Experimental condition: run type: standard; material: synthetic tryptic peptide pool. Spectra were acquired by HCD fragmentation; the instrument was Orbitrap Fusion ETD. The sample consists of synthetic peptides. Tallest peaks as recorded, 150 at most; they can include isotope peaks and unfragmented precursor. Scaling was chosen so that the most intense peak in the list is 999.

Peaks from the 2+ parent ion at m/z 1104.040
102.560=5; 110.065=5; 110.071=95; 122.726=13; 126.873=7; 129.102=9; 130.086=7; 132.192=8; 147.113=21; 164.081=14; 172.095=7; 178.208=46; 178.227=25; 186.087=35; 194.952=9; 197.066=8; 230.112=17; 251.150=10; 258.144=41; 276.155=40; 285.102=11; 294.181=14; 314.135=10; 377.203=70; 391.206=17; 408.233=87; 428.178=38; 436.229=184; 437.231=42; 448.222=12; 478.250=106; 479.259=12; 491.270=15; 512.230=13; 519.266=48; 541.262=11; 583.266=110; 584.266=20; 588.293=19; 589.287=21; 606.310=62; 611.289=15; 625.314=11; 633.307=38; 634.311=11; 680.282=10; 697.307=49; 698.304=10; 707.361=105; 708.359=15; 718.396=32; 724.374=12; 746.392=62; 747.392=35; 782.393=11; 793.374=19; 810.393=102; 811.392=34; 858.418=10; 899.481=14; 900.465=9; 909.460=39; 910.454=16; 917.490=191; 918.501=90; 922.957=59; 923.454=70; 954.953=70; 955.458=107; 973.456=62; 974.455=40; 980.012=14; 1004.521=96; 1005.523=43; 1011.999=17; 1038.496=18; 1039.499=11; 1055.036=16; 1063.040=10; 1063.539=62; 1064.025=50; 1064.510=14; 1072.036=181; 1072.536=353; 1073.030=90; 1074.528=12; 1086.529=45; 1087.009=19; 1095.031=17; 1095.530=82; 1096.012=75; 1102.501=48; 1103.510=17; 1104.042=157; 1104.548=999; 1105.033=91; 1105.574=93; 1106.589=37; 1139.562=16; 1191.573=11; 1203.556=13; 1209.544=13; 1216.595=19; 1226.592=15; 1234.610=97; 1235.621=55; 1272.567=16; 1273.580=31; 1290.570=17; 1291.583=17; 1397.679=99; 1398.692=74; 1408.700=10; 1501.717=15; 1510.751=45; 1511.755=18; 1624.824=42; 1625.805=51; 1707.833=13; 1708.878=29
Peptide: ANLHM[+15.9949]NLYETSPLTQTTEK [0.99]
Formula: C94H151N25O34S; Monoisotopic mass: 2206.0576 Da; Explained intensity: 64%; Cleavages seen: 15 of 18; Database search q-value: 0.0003
Ions assigned: 1072.536 precursor-CH4SO++ isotope, 917.490 y8+, 436.229 b4+, 1072.036 precursor-CH4SO++, 1104.042 precursor++, 583.266 b5+, 955.458 y16++ isotope, 478.250 y4+, 707.361 y6+, 810.393 b7+, 1397.679 y12+, 1234.610 y11+, 1004.521 y9+, 110.071 H immonium, 918.501 y8+ isotope, 1073.030 precursor-CH4SO++ 2nd isotope, 408.233 a4+, 1095.530 precursor-NH3++, 1398.692 y12+ isotope, 923.454 y16-CH4SO++ isotope, 954.953 y16++, 377.203 y3+, 606.310 y5+, 973.456 b8+, 746.392 b7-CH4SO+, 922.957 y16-CH4SO++, 1235.621 y11+ isotope, 697.307 b6+, 519.266 b5-CH4SO+, 1510.751 y13+, 1005.523 y9+ isotope, 437.231 b4+ isotope, 258.144 y2-H2O+, 974.455 b8+ isotope, 276.155 y2+, 909.460 b8-CH4SO+, 633.307 b6-CH4SO+, 747.392 b7-CH4SO+ isotope, 186.087 b2+, 811.392 b7+ isotope, 589.287 y5-NH3+, 147.113 y1+, 584.266 b5+ isotope, 588.293 y5-H2O+, 793.374 b7-NH3+, 1216.595 y11-H2O+, 1038.496 b9-CH4SO+, 1511.755 y13+ isotope, 1290.570 b11+, 1291.583 b11+ isotope, 1095.031 precursor-H2O++, 230.112 int TQ, 1272.567 b11-H2O+, 1139.562 b10-CH4SO+, 910.454 b8-CH4SO+ isotope, 708.359 y6+ isotope, 1226.592 b11-CH4SO+, 899.481 y8-H2O+, 512.230 int NLHM[+15.9949], 1203.556 b10+, 1707.833 y15-CH4SO+, 479.259 y4+ isotope, 1039.499 b9-CH4SO+ isotope, 782.393 a7+, 634.311 b6-CH4SO+ isotope, 285.102 int HM[+15.9949], 680.282 b6-NH3+, 251.150 int LH, 698.304 b6+ isotope, 129.102 y1-H2O+, 900.465 y8-NH3+, 130.086 y1-NH3+